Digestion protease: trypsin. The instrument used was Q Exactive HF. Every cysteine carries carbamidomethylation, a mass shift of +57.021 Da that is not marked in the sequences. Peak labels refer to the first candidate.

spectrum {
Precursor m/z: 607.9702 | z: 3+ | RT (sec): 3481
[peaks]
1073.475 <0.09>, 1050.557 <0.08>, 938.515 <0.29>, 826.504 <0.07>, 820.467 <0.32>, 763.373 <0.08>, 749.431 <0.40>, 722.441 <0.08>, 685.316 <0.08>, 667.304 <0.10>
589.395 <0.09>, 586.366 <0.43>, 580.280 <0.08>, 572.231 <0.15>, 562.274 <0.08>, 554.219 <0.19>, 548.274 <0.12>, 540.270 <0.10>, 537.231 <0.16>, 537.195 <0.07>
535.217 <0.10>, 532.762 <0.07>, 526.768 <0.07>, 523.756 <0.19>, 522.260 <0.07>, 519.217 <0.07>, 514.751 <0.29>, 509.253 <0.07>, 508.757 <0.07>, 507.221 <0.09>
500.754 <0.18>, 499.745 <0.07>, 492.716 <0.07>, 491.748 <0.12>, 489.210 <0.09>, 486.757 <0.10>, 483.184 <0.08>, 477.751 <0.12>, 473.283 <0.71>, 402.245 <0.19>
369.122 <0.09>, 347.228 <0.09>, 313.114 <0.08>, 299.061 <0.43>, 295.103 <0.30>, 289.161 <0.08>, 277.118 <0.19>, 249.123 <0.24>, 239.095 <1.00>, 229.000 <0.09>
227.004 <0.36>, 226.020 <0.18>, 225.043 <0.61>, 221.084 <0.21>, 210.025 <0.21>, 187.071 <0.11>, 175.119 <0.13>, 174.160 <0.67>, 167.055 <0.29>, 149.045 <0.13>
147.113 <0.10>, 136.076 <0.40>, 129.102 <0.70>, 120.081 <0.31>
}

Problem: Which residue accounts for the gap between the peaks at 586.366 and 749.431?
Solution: That is a gap of 163.065, so it matches tyrosine (Y) (residue mass 163.063).

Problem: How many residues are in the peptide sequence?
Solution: 17 amino acid residues.

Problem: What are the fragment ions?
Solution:
175.119  y1 +R
289.161  y2 +N
402.245  y3 +L
473.283  y4 +A
586.366  y5 +I
749.431  y6 +Y
820.467  y7 +A
1050.557  y9 +TE
187.071  b2 +EG
572.231  b6
685.316  b7 +I
1073.475  b11
483.184  b5-H2O
554.219  b6-H2O
667.304  b7-H2O
136.076  imm Y

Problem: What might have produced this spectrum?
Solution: EGGEQAISTEAYIALNR (0.99)

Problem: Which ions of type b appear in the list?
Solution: b2, b6, b7 and b11.